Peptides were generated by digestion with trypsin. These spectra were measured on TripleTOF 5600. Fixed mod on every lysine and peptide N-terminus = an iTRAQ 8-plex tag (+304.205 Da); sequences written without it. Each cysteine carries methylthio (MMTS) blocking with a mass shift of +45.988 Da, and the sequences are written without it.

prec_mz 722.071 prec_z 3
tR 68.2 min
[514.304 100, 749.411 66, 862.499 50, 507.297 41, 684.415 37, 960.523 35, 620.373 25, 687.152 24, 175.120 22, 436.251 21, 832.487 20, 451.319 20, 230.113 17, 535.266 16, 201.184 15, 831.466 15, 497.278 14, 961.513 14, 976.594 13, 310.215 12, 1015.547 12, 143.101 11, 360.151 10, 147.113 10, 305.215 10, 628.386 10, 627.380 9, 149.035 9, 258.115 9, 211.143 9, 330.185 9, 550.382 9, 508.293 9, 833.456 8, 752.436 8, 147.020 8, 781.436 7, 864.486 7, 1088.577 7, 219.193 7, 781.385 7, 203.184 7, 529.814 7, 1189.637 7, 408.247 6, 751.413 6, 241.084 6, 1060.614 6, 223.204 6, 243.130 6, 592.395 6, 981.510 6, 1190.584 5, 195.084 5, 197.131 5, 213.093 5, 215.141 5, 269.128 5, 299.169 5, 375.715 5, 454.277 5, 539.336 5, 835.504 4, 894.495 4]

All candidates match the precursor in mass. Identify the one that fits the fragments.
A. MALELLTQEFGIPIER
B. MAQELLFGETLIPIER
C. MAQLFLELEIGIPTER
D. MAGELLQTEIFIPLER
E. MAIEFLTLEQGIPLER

A.

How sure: 0.99
Identified fragments:
175.120 → y1
197.131 → int LT-H2O
211.143 → int IP
215.141 → int LT
230.113 → int TQ
305.215 → tag ion
436.251 → b1
497.278 → y4-NH3
507.297 → b2
514.304 → y4
620.373 → b3
627.380 → y5
684.415 → y6
749.411 → b4
831.466 → y7
862.499 → b5
960.523 → y8
1088.577 → y9
1189.637 → y10